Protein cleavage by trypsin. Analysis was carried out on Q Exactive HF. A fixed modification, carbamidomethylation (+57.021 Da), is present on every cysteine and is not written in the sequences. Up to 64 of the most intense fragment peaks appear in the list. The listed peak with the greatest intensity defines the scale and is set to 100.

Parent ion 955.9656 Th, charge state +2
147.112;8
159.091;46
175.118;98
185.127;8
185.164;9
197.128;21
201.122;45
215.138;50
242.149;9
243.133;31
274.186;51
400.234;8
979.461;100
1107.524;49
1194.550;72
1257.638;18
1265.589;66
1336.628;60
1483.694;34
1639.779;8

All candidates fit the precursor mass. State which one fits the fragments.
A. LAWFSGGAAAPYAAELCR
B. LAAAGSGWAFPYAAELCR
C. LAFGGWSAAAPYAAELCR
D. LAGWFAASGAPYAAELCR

D fits best. Matching b and y ions: 3 for A, 3 for B, 3 for C and 9 for D.

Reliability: 99%
What each peak is:
ion	m/z
Imm-W	159.09
y(1)	175.12
b(2)	185.13
internal-EL-CO	215.14
b(3)	242.15
internal-EL	243.13
y(8)	979.46
y(10)	1107.52
y(11)	1194.55
y(12)	1265.59
y(13)	1336.63
y(14)	1483.69